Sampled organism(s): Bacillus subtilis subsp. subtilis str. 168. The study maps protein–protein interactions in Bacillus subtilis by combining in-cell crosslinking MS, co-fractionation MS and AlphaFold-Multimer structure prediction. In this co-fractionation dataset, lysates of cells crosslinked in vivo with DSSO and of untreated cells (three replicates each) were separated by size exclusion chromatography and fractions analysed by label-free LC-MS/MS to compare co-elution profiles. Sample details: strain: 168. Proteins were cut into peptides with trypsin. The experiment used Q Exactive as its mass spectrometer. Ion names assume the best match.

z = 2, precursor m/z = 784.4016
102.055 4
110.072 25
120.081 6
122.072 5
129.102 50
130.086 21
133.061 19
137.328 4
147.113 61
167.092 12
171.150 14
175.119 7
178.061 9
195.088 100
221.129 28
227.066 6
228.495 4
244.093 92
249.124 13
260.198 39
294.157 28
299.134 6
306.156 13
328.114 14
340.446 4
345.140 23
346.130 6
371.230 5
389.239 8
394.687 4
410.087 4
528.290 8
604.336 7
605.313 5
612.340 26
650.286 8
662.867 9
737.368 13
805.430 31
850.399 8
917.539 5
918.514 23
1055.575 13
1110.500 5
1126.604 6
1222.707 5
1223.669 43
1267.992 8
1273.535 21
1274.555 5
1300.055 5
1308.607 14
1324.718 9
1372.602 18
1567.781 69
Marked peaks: y1 +K (147.113), y2 +L (260.198), y3 +E (389.239), y5 +SQ[Deamidated] (605.313), y7 +SL (805.430), y8 +L (918.514), y9 +H (1055.575), y9²⁺ (528.290), y10 +A (1126.604), y11 +P (1223.669), y11²⁺ (612.340), y12 +T (1324.718), y12²⁺ (662.867), b2 +DQ (244.093), b3 +T (345.140), b6 +PAH (650.286), b8 +LS (850.399), b12 (1308.607), y1-H2O (129.102), y1-NH3 (130.086), y3-H2O (371.230), b2-NH3 (227.066), b3-NH3 (328.114), int PAH (306.156), imm E (102.055), imm H (110.072)
What it could be:
1. DQTPAHLSLSQ[Deamidated]ELK (confidence 95%)
PTMs: deamidation on Q11
Calculated monoisotopic mass: 1566.7890 Da
Mass error: -0.2 ppm
Explained intensity: 56%
Cleavages seen: 11 of 13
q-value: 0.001
From protein: Iron-sulfur cluster assembly protein SufD (sufD, O32165)
Protein positions: 97-110
Protein's organism: Bacillus subtilis